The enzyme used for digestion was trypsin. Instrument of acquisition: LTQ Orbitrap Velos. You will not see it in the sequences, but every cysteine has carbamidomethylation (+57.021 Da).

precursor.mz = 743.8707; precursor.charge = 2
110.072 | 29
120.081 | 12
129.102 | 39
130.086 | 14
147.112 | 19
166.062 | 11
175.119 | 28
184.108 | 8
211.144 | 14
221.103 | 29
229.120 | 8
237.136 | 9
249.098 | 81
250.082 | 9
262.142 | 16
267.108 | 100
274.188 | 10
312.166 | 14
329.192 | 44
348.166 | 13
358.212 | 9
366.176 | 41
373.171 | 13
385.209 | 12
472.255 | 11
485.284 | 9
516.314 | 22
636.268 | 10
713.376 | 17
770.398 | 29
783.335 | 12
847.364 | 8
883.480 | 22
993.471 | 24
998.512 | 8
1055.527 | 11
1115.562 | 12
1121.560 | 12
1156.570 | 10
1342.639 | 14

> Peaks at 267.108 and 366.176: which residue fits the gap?
The observed gap, 99.068, agrees with the residue mass of valine (V), 99.068.

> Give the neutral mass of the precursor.
1485.727 Da, found by subtracting 1.00728 from the m/z and multiplying the difference by 2.

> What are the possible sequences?
EHVKPLFNMEDK
Chance of being right: 99%

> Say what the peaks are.
267.108 is b2, 249.098 is b2-18, 366.176 is b3, 129.102 is y1-18, 110.072 is immonium H, 993.471 is y8, 147.112 is y1, 262.142 is y2, 211.144 is int(PL), 130.086 is y1-17, 348.166 is b3-18, 373.171 is y3-18, 120.081 is immonium F, 783.335 is y6, 1121.560 is y9, 472.255 is int(PLFN), 636.268 is y5, 237.136 is int(HV), 358.212 is int(PLF)

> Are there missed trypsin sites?
No.